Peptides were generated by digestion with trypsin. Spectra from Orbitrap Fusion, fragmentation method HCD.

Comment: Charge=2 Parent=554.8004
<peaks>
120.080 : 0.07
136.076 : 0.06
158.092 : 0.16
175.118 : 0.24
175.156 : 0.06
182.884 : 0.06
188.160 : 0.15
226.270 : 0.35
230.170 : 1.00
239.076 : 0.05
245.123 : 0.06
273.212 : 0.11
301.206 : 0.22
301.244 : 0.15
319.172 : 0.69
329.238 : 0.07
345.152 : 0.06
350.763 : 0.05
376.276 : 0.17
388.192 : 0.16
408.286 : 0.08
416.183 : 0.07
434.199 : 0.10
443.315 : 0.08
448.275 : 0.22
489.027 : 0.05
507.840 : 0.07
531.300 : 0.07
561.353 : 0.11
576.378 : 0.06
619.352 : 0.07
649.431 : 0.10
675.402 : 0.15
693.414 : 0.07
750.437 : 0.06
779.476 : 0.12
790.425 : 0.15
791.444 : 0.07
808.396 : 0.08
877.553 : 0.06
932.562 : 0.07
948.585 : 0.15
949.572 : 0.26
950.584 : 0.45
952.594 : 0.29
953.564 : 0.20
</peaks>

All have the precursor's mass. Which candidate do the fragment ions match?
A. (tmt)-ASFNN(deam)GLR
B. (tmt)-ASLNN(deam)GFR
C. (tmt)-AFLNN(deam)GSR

C, which is (tmt)-AFLNN(deam)GSR.

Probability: 99%
Fragment annotation: 120.080: immonium F | 158.092: y1-NH3 | 175.118: y1 | 230.170: whole tag | 245.123: y2-NH3 | 273.212: a1 | 301.206: b1 | 319.172: y3 | 416.183: y4-H2O | 434.199: y4 | 448.275: b2 | 561.353: b3 | 675.402: b4 | 790.425: b5 | 808.396: y7